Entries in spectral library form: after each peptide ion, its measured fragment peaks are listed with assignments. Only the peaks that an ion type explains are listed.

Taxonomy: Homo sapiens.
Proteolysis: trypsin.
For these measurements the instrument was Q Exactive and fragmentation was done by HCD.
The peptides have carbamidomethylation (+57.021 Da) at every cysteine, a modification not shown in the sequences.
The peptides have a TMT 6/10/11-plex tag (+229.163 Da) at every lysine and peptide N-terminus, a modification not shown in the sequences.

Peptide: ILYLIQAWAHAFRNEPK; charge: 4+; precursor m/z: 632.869
MZ=120.081 h=8 assignment=imm F
MZ=136.076 h=10 assignment=imm Y
MZ=159.092 h=25 assignment=imm W
MZ=172.108 h=2 assignment=internal QA-CO
MZ=181.109 h=4 assignment=internal AH-CO
MZ=200.103 h=1 assignment=internal QA
MZ=209.103 h=10 assignment=internal AH
MZ=230.170 h=28 assignment=cleaved tag
MZ=242.150 h=5 assignment=internal IQ
MZ=258.123 h=2 assignment=internal AW
MZ=280.141 h=4 assignment=internal AHA
MZ=315.259 h=10 assignment=a1
MZ=343.254 h=19 assignment=b1
MZ=376.276 h=11 assignment=y1
MZ=395.183 h=1 assignment=internal WAH
MZ=409.898 h=11 assignment=y8+++
MZ=428.344 h=2 assignment=a2
MZ=436.762 h=1 assignment=y5++
MZ=456.338 h=53 assignment=b2
MZ=466.220 h=2 assignment=internal AWAH
MZ=473.329 h=32 assignment=y2
MZ=510.297 h=7 assignment=y6++
MZ=545.814 h=19 assignment=y7++
MZ=584.359 h=1 assignment=y3-H2O
MZ=591.408 h=11 assignment=a3
MZ=602.371 h=2 assignment=y3
MZ=605.830 h=11 assignment=y8-NH3++
MZ=614.344 h=29 assignment=y8++
MZ=619.402 h=100 assignment=b3
MZ=641.351 h=2 assignment=y9-NH3++
MZ=649.862 h=28 assignment=y9++
MZ=704.490 h=7 assignment=a4
MZ=716.413 h=5 assignment=y4
MZ=732.486 h=88 assignment=b4
MZ=734.389 h=1 assignment=y10-NH3++
MZ=742.902 h=28 assignment=y10++
MZ=778.420 h=24 assignment=y11++
MZ=778.921 h=26 assignment=y11++ isotope
MZ=833.444 h=2 assignment=y12-H2O++
MZ=833.939 h=11 assignment=y12-NH3++
MZ=842.449 h=17 assignment=y12++
MZ=845.570 h=22 assignment=b5
MZ=898.993 h=4 assignment=y13++
MZ=973.630 h=9 assignment=b6
MZ=1002.557 h=4 assignment=y6-NH3
MZ=1044.662 h=5 assignment=b7
Estimated probability: 99%